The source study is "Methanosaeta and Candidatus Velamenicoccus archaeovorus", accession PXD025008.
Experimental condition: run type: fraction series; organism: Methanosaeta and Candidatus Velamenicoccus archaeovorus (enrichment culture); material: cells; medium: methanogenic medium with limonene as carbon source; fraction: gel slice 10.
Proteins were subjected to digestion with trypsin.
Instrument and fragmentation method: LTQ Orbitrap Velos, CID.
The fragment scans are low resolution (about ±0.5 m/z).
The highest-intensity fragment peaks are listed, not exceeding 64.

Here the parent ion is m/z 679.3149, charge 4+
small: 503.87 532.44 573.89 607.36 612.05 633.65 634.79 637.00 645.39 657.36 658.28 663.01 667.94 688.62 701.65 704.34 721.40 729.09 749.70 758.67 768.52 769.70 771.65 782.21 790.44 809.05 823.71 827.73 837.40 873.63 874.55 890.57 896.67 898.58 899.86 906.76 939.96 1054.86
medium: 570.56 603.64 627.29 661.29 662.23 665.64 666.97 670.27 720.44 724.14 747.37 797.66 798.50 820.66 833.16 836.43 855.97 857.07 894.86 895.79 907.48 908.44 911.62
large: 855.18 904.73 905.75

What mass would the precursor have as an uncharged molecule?
Evaluating 4 × (m/z − 1.00728) gives 2713.230 Da.

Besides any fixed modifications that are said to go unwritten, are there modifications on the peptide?
Negative.

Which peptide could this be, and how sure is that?
HQMTFFNKPPFAFDVADNMEEAK
Reliability: 0.99

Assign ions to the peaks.
- y5, 607.36
- y7, 836.43
- y8, 907.48
- y9++, 503.87
- y11++, 634.79
- y12++, 670.27
- b5, 645.39
- b12++, 724.14
- b13++, 797.66
- b14++, 855.18
- b14+++, 570.56
- b16++, 939.96
- y6-NH3, 704.34
- b5-H2O or b16+++, 627.29
- b15++ or y16++, 904.73
- y7 isotope, 837.40
- y8 isotope, 908.44

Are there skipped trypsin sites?
No missed sites.